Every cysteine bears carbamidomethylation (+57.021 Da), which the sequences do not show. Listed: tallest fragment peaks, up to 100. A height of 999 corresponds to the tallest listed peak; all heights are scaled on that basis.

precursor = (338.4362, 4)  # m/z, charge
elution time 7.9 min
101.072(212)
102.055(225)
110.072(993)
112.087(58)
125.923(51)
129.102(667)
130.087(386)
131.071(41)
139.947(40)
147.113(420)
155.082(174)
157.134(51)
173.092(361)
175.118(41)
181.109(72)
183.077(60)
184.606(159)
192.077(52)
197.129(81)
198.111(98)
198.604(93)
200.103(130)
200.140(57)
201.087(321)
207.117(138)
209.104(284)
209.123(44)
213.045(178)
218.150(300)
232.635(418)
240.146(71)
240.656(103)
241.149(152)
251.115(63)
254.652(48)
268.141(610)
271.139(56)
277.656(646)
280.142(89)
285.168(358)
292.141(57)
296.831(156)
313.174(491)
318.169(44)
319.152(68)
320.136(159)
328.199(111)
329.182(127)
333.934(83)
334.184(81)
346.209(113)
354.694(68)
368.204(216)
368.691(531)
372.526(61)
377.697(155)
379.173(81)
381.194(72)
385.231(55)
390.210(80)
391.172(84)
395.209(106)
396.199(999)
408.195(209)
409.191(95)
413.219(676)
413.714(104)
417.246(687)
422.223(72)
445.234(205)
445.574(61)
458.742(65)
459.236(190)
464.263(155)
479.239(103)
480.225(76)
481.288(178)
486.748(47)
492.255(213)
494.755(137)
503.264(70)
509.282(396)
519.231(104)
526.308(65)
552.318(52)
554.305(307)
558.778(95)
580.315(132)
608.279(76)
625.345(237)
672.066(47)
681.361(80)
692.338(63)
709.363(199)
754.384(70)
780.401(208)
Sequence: QRQLAEAHAQAK [confident]
Mods: none; Molecular formula: C56H95N21O18; Monoisotopic mass: 1349.7164 Da; Precursor error: -0.5 ppm; Matched intensity: 70%; Cleavages seen: 10 of 11; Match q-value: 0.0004; Organism: Homo sapiens; Observed mass: 1349.716 Da; Residues the ladder does not order: Q1-R2
Ions assigned: 101.072 a1, 102.055 E immonium, 110.072 H immonium, 112.087 R-NH3 immonium, 129.102 y1-H2O, 130.087 y1-NH3, 147.113 y1, 173.092 internal AE-CO, 181.109 internal AH-CO, 183.077 internal AE-H2O, 198.111 b3-H2O^2+, 198.604 b3-NH3^2+, 200.103 internal AQ, 200.140 y2-H2O, 201.087 internal AE, 207.117 b3^2+, 209.104 internal AH, 209.123 y4^2+, 218.150 y2, 254.652 b4-H2O^2+, 268.141 b2-NH3, 271.139 internal AQA, 277.656 y5^2+, 280.142 internal AHA, 285.168 b2, 313.174 y6^2+, 328.199 y3-H2O, 329.182 y3-NH3, 333.934 precursor-H2O^4+, 334.184 precursor-NH3^4+, 346.209 y3, 354.694 b6-H2O^2+, 368.691 y7-H2O^2+, 377.697 y7^2+, 385.231 a3, 390.210 b7-H2O^2+, 396.199 b3-NH3, 417.246 y4, 458.742 b8-H2O^2+, 459.236 b8-NH3^2+, 494.755 b9-NH3^2+, 503.264 b9^2+, 509.282 b4-NH3, 526.308 b4, 554.305 y5, 558.778 b10-NH3^2+, 580.315 b5-NH3, 625.345 y6, 709.363 b6-NH3, 754.384 y7, 780.401 b7-NH3

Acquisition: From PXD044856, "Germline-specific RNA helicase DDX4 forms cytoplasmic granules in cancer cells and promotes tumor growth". Sample organism: Homo sapiens. Conditions of this sample: treatment: control IgG immunoprecipitation; extract: immunoprecipitate. Digested with trypsin. The fragmentation method was HCD, and the measurements were made on LTQ Orbitrap Elite.